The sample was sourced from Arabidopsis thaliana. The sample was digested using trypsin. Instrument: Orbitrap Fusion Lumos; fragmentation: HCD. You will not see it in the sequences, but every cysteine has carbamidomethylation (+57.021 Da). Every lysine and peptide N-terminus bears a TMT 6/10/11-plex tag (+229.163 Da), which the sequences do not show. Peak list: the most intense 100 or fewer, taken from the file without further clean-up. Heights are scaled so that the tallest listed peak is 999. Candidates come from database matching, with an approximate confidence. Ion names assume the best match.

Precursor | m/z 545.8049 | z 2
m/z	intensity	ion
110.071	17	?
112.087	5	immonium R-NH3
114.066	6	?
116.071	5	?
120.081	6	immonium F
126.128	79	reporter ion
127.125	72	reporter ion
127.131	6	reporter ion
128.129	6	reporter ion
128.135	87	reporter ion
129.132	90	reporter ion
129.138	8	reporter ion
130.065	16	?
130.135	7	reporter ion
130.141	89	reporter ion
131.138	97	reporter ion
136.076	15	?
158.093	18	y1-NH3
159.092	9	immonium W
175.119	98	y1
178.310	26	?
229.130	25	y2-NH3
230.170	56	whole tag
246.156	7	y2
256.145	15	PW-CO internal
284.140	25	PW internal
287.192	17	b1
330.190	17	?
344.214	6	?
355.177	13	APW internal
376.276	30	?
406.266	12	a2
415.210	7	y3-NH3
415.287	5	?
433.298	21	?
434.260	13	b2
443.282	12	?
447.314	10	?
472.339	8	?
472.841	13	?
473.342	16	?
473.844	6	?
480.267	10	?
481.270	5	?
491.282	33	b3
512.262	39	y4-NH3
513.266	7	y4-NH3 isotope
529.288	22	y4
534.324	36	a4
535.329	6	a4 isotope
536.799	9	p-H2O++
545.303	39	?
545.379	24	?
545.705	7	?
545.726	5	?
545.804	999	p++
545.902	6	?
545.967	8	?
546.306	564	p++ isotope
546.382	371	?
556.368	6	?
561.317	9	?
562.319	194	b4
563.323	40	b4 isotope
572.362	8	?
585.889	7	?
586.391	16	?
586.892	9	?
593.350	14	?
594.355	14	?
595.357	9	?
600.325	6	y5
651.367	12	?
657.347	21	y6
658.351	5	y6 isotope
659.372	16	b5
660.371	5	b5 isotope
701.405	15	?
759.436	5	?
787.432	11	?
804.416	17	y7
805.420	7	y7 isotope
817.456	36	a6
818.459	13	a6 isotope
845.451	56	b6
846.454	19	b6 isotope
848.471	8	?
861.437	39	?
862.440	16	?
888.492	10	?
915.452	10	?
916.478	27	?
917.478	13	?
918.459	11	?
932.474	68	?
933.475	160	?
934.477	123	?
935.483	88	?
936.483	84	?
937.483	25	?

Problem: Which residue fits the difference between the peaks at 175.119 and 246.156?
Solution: gap=71.037; residue=alanine (A); residue mass=71.037

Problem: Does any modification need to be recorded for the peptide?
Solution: None.

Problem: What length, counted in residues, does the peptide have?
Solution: Number of residues: 8.

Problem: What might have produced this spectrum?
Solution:
- GFGAPWAR [99%]

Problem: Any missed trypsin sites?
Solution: No site was missed.

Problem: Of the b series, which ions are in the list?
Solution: b1, b2, b3, b4, b5 and b6.

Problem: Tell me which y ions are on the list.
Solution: y1, y2, y4, y5, y6 and y7.

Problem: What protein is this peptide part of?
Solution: Zinc finger CCCH domain-containing protein 17 (At2g02160, Q9ZUM0), residues 471 to 478 (shared; other genes: 4).